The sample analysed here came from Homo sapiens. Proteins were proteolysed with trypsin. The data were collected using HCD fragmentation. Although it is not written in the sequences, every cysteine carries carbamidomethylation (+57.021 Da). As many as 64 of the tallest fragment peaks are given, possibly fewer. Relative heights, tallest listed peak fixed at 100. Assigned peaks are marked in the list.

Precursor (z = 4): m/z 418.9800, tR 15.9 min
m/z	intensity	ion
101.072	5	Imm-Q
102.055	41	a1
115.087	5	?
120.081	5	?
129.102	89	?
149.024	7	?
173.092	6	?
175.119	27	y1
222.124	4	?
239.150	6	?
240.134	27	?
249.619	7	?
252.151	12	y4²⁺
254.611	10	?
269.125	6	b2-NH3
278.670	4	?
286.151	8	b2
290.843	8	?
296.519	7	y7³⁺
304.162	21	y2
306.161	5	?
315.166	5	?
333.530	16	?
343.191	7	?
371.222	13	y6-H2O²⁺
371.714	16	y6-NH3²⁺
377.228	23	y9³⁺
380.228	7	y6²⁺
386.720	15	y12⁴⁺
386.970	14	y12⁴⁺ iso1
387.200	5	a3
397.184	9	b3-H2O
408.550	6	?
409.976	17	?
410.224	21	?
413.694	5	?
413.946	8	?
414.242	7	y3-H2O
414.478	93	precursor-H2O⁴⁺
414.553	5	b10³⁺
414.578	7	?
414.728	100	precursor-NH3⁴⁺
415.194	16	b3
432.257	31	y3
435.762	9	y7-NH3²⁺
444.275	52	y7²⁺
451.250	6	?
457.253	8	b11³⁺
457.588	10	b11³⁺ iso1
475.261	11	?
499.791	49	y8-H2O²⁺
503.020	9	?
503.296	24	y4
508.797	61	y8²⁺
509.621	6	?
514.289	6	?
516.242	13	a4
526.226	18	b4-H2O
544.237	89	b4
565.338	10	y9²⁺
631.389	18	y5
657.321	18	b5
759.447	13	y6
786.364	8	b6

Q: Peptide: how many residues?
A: The peptide has 13 residues.

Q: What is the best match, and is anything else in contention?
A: {"EREEIEKQKAKER": 0.99}